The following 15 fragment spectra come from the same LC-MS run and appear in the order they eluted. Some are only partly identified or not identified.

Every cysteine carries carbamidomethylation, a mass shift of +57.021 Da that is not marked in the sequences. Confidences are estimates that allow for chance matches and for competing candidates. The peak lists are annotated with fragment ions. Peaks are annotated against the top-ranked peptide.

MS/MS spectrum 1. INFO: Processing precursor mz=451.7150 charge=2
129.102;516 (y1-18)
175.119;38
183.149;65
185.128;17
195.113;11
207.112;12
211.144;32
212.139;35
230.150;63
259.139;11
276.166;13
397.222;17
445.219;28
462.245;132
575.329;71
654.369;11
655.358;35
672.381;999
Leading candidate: DCVHIMK, probability 0.60
Observed mass: 901.415 Da

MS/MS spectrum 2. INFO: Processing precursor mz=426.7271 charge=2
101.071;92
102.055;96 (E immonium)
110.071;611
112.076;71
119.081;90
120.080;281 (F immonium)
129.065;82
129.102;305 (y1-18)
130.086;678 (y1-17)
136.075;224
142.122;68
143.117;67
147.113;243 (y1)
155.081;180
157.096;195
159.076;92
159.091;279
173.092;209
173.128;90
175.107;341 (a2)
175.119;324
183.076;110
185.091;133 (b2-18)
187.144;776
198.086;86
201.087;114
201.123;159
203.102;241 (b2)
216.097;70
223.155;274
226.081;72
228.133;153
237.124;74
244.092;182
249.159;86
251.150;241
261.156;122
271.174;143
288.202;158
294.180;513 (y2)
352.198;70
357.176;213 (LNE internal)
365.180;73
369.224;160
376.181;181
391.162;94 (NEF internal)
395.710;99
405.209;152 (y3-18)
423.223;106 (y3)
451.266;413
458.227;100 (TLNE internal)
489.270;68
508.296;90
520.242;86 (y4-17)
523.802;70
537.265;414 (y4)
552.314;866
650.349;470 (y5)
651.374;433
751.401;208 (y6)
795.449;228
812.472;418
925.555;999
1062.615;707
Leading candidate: TTLNEFK, probability 0.99
Modifications: none
Chemical formula: C38H61N9O13
Mass error: +0.9 ppm
Cleavages seen: 6 of 6
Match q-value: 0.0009
Observed mass: 851.440 Da
Residues whose order the peaks leave open: none

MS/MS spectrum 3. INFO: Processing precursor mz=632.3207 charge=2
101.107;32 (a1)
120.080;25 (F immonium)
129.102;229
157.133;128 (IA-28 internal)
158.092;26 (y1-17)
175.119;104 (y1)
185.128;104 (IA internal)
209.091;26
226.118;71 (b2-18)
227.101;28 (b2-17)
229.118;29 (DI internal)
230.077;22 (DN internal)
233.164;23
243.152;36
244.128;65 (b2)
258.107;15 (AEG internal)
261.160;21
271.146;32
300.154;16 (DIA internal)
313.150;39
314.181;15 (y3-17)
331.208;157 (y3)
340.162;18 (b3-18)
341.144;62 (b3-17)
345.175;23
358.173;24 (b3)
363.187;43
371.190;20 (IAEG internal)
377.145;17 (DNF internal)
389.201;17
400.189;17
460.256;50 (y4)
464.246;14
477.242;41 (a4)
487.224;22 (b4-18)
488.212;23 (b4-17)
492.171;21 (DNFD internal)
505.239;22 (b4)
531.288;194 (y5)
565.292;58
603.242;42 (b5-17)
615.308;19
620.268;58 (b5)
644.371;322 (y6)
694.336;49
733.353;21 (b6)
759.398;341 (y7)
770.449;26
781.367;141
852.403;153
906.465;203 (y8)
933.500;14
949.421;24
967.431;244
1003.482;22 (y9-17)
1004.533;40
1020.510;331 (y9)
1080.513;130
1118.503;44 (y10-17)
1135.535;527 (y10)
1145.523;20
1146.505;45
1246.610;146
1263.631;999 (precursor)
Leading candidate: KDNFDIAEGVR, probability 0.99
Modifications: none
Chemical formula: C54H86N16O19
Mass error: +1.1 ppm
Cleavages seen: 9 of 10
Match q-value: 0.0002
Observed mass: 1262.627 Da
Residues whose order the peaks leave open: G9-V10

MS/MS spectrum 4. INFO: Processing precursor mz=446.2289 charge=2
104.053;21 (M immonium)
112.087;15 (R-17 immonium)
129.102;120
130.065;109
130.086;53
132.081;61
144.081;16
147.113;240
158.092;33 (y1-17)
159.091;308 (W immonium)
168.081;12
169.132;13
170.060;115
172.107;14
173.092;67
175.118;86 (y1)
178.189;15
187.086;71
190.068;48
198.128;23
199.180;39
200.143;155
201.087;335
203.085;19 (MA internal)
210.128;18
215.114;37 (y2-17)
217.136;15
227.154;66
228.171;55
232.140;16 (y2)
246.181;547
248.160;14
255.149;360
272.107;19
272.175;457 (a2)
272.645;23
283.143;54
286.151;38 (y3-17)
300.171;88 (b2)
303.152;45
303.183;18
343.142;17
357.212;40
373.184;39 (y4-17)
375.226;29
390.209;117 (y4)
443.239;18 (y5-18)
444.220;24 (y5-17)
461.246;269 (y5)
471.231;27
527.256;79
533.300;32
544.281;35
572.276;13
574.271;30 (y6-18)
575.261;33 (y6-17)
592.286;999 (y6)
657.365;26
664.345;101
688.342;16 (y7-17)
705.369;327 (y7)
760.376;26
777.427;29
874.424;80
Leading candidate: WLMASAGR, probability 0.99
Modifications: none
Chemical formula: C39H62N12O10S
Mass error: -0.0 ppm
Cleavages seen: 6 of 7
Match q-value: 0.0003
Observed mass: 890.443 Da
Residues whose order the peaks leave open: S5-A6

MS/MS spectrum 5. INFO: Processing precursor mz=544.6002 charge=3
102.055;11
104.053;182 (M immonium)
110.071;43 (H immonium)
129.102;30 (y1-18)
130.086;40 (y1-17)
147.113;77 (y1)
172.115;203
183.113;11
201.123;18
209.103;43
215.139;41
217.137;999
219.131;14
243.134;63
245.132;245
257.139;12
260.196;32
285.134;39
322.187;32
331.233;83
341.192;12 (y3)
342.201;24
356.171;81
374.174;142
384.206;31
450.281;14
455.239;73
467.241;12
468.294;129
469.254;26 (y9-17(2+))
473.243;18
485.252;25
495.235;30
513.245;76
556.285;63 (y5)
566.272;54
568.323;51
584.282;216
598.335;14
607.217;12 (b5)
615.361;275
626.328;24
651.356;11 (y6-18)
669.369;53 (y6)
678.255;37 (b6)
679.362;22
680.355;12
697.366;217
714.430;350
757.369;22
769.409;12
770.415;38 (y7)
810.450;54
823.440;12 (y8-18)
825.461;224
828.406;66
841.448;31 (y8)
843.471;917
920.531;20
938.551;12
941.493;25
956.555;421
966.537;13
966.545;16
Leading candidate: CM[Oxidation]LDAALATLNTHGK, probability 0.90
Modifications: oxidation on M2
Chemical formula: C67H114N20O23S2
Mass error: -1.2 ppm
Cleavages seen: 8 of 14
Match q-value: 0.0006
Observed mass: 1630.779 Da
Residues whose order the peaks leave open: C1-A5, N11-T12, H13-G14

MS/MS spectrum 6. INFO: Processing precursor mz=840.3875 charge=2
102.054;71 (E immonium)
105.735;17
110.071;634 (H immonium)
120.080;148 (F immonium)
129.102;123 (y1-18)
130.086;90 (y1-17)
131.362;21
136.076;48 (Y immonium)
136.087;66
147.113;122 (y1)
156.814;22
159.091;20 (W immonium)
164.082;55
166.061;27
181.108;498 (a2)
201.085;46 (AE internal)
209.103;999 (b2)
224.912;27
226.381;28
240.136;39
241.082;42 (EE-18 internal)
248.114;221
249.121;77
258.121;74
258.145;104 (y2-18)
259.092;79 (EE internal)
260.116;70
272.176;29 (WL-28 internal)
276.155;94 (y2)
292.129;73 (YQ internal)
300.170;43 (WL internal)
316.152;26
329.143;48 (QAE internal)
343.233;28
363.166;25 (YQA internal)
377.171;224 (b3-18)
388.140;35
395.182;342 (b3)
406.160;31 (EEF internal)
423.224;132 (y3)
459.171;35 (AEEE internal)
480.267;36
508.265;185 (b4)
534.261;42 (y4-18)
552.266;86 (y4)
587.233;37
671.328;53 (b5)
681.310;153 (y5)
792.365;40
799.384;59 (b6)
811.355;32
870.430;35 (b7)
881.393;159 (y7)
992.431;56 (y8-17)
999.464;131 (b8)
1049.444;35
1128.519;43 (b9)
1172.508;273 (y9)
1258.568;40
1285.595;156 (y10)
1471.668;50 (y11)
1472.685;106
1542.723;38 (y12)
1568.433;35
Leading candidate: HAWLYQAEEEFEK, probability 0.99
Modifications: none
Chemical formula: C78H106N18O24
Mass error: -1.4 ppm
Cleavages seen: 12 of 12
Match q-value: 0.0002
Observed mass: 1678.760 Da
Residues whose order the peaks leave open: none

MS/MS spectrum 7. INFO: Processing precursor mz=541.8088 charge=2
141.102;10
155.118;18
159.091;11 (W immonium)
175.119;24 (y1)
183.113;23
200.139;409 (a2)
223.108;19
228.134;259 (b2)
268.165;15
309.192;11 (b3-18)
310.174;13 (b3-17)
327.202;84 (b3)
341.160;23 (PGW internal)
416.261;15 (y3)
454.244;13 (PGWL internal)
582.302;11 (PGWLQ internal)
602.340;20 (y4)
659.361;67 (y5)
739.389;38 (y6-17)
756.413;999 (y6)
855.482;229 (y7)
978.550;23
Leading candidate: NIVPGWLQR, probability 0.99
Modifications: none
Chemical formula: C50H79N15O12
Mass error: -0.2 ppm
Cleavages seen: 6 of 8
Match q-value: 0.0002
Observed mass: 1081.603 Da
Residues whose order the peaks leave open: N1-I2, L7-Q8

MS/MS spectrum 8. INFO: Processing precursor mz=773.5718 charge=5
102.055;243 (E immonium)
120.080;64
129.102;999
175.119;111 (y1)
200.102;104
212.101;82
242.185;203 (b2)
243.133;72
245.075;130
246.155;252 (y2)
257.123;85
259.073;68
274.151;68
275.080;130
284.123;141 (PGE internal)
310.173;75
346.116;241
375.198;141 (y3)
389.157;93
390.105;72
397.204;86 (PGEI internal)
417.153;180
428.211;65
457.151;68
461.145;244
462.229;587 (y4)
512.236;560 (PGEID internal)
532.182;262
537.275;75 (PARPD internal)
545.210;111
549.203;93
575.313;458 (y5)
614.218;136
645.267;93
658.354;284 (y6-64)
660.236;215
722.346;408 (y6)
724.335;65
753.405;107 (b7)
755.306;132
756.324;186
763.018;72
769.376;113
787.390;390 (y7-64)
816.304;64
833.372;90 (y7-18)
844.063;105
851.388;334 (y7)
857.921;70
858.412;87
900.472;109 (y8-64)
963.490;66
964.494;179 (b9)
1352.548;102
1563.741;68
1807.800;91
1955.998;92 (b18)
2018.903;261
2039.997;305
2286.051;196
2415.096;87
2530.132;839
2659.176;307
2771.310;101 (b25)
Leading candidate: LKPGEIDPNPETKPARPDPIDMDEDELEM[Oxidation]LSEAR, probability 0.90
Modifications: oxidation on M29
Chemical formula: C163H263N43O61S2
Mass error: -0.4 ppm
Cleavages seen: 12 of 33
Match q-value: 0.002
Observed mass: 3862.823 Da
Residues whose order the peaks leave open: L1-K2, P3-D7, P8-N9, P10-D18, P19-D25, E26-L27

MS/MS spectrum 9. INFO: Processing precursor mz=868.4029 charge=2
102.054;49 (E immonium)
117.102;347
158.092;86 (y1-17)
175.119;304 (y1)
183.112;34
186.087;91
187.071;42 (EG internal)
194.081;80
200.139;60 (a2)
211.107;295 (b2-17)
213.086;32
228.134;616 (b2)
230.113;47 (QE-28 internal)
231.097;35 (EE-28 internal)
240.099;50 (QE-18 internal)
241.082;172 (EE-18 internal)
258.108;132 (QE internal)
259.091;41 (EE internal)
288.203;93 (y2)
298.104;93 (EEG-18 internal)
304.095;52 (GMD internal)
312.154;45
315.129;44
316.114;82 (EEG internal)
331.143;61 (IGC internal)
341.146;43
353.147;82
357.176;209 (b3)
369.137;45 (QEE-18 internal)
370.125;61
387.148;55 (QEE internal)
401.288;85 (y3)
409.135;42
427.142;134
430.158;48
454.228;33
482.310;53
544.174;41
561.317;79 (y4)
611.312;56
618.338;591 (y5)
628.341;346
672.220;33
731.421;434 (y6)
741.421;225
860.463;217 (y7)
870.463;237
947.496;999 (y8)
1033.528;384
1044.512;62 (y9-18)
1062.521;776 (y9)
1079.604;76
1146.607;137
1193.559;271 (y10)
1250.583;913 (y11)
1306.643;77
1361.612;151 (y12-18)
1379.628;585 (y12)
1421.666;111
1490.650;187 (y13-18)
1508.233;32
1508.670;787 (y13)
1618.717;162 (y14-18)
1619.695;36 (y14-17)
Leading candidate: VQEEGMDSEIGCLIR, probability 0.99
Modifications: only the fixed ones
Chemical formula: C70H118N20O27S2
Mass error: -0.2 ppm
Cleavages seen: 13 of 14
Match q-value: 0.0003
Observed mass: 1734.791 Da
Residues whose order the peaks leave open: V1-Q2

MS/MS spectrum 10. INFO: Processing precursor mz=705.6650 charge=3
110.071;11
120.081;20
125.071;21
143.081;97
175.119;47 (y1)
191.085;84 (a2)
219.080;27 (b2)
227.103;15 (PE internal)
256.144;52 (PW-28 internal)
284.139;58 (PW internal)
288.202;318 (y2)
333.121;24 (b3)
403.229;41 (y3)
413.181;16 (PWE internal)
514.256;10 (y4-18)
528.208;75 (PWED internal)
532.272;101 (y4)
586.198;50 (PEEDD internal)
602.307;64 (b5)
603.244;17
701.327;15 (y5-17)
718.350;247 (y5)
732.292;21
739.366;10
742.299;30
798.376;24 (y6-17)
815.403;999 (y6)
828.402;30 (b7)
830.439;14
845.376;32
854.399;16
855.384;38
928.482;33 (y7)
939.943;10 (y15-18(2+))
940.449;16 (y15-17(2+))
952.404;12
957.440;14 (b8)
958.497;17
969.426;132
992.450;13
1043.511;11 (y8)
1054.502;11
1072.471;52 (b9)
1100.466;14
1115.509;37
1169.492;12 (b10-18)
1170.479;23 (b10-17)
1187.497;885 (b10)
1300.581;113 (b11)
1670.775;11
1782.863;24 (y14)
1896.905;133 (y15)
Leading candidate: SMNLRPEEDDIPWEDLR, probability 0.99
Modifications: none
Chemical formula: C90H139N25O32S
Mass error: -0.3 ppm
Cleavages seen: 13 of 16
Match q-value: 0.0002
Observed mass: 2113.973 Da
Residues whose order the peaks leave open: S1-M2, L4-R5, P6-E7

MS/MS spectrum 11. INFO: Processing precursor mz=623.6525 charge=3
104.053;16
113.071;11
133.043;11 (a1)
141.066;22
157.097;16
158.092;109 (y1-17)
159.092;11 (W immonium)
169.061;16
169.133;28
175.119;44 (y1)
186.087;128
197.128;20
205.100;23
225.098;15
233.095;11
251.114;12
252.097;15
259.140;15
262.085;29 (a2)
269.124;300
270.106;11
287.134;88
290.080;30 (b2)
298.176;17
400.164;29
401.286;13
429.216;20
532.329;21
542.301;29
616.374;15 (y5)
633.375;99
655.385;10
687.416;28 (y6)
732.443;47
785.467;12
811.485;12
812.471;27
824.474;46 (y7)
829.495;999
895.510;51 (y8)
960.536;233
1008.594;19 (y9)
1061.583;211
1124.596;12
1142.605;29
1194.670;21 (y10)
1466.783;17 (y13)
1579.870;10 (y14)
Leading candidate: CELSGQWLAHAIQTVR, probability 0.90
Modifications: only the fixed ones
Chemical formula: C81H129N25O24S
Mass error: -0.3 ppm
Cleavages seen: 9 of 15
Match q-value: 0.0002
Observed mass: 1867.936 Da
Residues whose order the peaks leave open: C1-E2, S4-Q6, I12-V15

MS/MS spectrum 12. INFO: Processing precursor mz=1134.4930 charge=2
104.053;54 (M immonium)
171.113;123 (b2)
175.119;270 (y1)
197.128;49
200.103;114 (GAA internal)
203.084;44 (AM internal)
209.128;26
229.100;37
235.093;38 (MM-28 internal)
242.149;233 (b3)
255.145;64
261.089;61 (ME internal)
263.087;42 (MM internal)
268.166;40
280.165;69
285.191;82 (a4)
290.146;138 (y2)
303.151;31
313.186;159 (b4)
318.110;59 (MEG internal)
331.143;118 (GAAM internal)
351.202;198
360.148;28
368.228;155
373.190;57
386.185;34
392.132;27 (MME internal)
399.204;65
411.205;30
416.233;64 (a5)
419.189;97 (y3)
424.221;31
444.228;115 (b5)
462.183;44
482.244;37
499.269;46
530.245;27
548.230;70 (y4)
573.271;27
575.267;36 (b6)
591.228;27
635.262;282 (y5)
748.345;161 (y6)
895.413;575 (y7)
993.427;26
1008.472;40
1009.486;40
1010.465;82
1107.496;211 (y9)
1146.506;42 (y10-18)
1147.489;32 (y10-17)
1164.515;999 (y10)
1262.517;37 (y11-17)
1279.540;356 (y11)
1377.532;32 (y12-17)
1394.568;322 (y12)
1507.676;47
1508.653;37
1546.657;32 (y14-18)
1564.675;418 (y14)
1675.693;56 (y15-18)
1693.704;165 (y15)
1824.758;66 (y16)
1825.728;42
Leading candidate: LGAAMMEGLDDGPDFLSEEDR, probability 0.99
Modifications: none
Chemical formula: C94H146N24O37S2
Mass error: -0.3 ppm
Cleavages seen: 17 of 20
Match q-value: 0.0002
Observed mass: 2266.971 Da
Residues whose order the peaks leave open: L1-G2, G8-L9, P13-D14

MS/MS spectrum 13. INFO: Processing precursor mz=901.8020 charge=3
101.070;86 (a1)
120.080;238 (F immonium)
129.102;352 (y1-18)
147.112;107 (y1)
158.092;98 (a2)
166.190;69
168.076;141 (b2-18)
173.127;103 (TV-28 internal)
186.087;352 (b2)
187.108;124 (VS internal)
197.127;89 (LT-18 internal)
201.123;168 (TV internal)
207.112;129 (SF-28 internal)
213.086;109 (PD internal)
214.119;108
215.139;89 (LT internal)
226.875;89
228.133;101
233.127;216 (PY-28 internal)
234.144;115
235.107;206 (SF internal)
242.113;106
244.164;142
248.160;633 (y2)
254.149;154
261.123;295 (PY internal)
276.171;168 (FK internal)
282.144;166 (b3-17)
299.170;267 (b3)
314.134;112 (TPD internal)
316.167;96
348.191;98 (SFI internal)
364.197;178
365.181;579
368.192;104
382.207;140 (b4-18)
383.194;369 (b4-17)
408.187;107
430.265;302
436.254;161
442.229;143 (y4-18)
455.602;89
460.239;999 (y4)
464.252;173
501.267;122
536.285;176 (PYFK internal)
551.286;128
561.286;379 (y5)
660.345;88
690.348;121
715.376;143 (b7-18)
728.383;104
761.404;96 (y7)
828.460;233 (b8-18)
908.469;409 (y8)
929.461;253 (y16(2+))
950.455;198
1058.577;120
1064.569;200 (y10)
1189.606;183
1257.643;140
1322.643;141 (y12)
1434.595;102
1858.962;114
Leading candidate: QGLTVSFIPYFKEEGVFTVTPDTK, probability 0.99
Modifications: none
Chemical formula: C127H191N27O38
Mass error: -0.1 ppm
Cleavages seen: 11 of 23
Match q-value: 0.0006
Observed mass: 2702.384 Da
Residues whose order the peaks leave open: Q1-G2, T4-I8, P9-K12, G15-V16, T18-V19, P21-D22

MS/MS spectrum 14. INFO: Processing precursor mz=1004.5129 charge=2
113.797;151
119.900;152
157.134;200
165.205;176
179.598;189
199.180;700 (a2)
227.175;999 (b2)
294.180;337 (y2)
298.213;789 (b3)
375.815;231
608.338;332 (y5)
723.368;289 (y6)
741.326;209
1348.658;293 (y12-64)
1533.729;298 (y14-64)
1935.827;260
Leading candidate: LLALGQGAWDM[Oxidation]IDSQVFK, probability 0.90
Modifications: oxidation on M11
Chemical formula: C91H142N22O27S
Mass error: -1.1 ppm
Cleavages seen: 5 of 17
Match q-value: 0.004
Observed mass: 2007.011 Da
Residues whose order the peaks leave open: L4-I12, S14-V16, F17-K18

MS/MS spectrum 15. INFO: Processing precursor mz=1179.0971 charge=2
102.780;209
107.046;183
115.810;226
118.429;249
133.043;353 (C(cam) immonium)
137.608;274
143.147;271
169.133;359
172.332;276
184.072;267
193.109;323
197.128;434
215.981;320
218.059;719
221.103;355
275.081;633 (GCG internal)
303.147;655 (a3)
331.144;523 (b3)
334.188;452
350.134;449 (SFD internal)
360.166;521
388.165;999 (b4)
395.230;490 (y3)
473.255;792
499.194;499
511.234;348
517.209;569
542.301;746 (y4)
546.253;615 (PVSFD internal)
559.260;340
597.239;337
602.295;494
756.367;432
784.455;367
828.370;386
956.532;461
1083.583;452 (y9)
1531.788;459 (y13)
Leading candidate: IGCGIEPVSFDVQTAQIFFTK, probability 0.90
Modifications: only the fixed ones
Chemical formula: C108H165N25O32S
Mass error: +1.0 ppm
Cleavages seen: 6 of 20
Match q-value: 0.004
Observed mass: 2356.180 Da
Residues whose order the peaks leave open: I1-C3, I5-V8, S9-V12, Q13-I17, F19-K21

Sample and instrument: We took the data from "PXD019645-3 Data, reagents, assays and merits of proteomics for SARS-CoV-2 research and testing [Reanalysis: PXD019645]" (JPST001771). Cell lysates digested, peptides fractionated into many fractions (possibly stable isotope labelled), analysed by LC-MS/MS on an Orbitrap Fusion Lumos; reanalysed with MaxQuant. Sample details: material: cells. Peptides were produced with trypsin as the protease. The mass spectrometer was Orbitrap Fusion Lumos.